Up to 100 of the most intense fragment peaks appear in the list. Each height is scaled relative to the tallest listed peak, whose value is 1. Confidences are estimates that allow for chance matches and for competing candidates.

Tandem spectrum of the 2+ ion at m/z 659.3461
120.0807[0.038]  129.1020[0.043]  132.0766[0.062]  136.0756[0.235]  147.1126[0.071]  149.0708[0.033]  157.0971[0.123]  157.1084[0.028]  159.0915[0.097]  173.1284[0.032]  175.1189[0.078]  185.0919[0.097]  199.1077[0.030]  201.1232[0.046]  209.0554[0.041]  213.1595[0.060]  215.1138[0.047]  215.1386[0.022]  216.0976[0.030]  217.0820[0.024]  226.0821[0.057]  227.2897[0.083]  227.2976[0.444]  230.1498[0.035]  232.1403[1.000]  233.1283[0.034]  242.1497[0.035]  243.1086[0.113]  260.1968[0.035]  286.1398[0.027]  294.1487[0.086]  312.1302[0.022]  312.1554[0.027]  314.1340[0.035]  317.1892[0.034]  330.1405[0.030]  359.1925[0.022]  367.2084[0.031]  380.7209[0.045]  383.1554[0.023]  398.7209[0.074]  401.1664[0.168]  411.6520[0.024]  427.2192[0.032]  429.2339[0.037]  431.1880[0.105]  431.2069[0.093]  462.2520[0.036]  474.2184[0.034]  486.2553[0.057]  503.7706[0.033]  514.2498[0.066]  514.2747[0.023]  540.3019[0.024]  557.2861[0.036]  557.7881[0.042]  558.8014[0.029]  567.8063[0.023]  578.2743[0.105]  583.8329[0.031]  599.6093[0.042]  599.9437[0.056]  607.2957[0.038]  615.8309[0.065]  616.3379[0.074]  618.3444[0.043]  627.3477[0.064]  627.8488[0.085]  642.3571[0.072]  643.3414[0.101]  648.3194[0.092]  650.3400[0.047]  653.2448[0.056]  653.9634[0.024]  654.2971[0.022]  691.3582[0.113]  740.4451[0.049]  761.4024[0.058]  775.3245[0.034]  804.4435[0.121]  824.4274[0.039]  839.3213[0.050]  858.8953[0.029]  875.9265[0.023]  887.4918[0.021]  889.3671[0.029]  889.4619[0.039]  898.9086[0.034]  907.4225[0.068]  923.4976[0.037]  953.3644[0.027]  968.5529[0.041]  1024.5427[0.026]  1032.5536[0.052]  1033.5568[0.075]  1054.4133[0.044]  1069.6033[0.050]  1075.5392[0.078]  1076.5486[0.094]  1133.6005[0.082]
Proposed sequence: SPTDILLFHM(+15.99)K (secure)
Modified residues: oxidation on M10
Chemical formula: C60H96N14O17S
Monoisotopic mass: 1316.6799 Da
Mass error: -1.7 ppm
Backbone bonds with an ion: 10 of 10
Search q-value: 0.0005
Source protein: Collagen alpha-2(VI) chain (COL6A2, P12110)
Taxon: Homo sapiens
Marked peaks:
120.0807 immonium F
129.1020 y(1)-18
147.1126 y(1)
157.0971 a(2)
185.0919 b(2)
230.1498 y(2)-64
286.1398 b(3)
294.1487 y(2)
314.1340 internal PTD
367.2084 y(3)-64
383.1554 b(4)-18
401.1664 b(4)
427.2192 internal PTDI
431.2069 y(3)
486.2553 a(5)
503.7706 b(9)-18^2
514.2498 b(5)
514.2747 y(4)-64
540.3019 internal PTDIL
578.2743 y(4)
583.8329 y(10)-64^2
615.8309 y(10)^2
616.3379 y(10)^2+i
627.3477 parent-64^2
627.8488 parent-64^2+i
650.3400 parent-18^2
691.3582 y(5)
740.4451 y(6)-64
804.4435 y(6)
887.4918 b(8)
968.5529 y(8)-64
1024.5427 b(9)
1032.5536 y(8)
1069.6033 y(9)-64
1133.6005 y(9)

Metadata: Sample source (organism): Homo sapiens. Proteins were subjected to digestion with trypsin. Fragmentation was carried out by HCD, with Orbitrap Exploris 480 as the instrument.